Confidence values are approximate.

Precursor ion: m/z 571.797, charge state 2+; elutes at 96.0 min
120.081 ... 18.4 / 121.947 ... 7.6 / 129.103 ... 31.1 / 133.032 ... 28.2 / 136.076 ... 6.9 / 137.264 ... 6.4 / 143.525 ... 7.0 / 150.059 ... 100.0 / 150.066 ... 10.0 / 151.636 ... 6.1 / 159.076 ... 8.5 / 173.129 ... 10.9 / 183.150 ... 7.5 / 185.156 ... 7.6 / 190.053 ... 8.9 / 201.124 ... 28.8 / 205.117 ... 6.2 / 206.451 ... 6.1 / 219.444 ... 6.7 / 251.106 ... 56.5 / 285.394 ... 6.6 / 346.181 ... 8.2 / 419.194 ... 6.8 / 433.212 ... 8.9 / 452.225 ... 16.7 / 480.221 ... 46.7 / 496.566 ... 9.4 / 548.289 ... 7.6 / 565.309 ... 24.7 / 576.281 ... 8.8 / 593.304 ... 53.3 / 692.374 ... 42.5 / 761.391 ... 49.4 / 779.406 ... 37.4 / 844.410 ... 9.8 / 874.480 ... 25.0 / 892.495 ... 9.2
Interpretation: DLNHLVSLTM (99%)
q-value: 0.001 | Specificity: one end was not made by the enzyme
Fragment ions:
mz,ion
150.059,y1
251.106,y2
593.304,b5
761.391,b7-18
480.221,b4
692.374,b6
779.406,b7
201.124,a2
874.480,b8-18
565.309,a5
452.225,a4
892.495,b8
433.212,y4-18
576.281,b5-17
346.181,y3-18

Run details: The origin of the sample is Trichoplusia ni. The enzyme used for digestion was Asp-N. Spectra from Orbitrap Exploris 480, fragmentation method HCD.